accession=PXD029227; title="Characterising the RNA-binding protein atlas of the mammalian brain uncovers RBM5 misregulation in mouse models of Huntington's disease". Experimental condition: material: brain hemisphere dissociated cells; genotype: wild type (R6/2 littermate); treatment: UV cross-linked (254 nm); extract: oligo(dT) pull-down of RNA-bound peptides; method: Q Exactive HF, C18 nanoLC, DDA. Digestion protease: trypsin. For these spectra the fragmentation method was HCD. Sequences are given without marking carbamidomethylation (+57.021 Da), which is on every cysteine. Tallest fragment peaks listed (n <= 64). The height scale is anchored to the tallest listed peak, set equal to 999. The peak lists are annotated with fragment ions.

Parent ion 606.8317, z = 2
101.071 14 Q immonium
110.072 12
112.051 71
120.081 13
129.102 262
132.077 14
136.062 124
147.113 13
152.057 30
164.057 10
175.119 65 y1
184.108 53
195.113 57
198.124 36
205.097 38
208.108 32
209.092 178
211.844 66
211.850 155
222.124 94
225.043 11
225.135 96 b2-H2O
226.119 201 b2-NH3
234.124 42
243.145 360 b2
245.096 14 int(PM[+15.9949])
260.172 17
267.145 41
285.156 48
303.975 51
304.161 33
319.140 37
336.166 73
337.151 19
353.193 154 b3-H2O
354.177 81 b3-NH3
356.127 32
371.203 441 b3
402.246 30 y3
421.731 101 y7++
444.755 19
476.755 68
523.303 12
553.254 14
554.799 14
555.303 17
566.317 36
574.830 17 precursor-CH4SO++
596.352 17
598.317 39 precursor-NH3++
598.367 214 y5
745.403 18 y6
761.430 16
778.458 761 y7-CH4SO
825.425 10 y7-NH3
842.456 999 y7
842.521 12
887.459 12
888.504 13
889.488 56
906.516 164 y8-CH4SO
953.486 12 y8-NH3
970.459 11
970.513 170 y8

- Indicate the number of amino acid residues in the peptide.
  A total of 10 residues.

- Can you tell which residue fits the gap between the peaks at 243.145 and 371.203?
  Gap of 128.058 observed, consistent with residue mass 128.059 for glutamine (Q).

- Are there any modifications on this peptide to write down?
  Yes, the peptide is modified: oxidation on M5.

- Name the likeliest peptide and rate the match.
  NKQPM[+15.9949]PVNIR (confidence 99%)

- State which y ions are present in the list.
  y1, y3, y5, y6, y7 and y8.